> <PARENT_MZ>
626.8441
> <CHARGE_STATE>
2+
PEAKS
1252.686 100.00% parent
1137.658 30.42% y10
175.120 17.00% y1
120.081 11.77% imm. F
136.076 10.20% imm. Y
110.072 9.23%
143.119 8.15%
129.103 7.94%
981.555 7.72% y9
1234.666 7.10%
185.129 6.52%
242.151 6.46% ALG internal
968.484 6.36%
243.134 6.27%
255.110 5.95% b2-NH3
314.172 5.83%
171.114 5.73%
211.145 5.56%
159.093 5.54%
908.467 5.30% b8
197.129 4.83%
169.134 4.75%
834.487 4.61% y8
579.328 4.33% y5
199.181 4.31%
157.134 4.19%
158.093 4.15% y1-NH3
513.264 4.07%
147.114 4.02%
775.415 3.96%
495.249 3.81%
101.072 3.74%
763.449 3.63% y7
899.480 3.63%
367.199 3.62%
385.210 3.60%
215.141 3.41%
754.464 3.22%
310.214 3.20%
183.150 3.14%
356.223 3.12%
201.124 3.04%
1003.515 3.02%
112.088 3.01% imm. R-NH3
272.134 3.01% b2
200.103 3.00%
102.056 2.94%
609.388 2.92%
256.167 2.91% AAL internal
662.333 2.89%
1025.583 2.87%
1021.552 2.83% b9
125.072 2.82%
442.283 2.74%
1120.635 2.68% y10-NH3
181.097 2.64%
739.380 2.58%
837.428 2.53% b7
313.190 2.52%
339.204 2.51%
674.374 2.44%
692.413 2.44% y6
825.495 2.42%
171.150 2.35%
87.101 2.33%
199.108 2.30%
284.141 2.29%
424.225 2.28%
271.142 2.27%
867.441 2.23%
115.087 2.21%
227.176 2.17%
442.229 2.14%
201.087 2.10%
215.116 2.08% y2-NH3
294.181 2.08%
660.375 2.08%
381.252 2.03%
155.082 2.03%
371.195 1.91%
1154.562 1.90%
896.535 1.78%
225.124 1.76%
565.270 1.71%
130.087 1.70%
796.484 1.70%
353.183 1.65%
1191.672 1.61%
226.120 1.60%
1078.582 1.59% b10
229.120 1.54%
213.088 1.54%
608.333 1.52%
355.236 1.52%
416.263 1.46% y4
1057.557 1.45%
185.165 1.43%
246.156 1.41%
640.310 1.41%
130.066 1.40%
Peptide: DRFAALYALGR
Conf.: 99%
PTMs: none; Molecular formula: C57H89N17O15; Matched intensity: 49%

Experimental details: Species of origin: Streptomyces rimosus subsp. rimosus. Sample details: material: cells. The sample was digested using trypsin. Instrument | Q Exactive HF. Where isotope peaks gave a fragment's charge, it was converted to its singly charged m/z.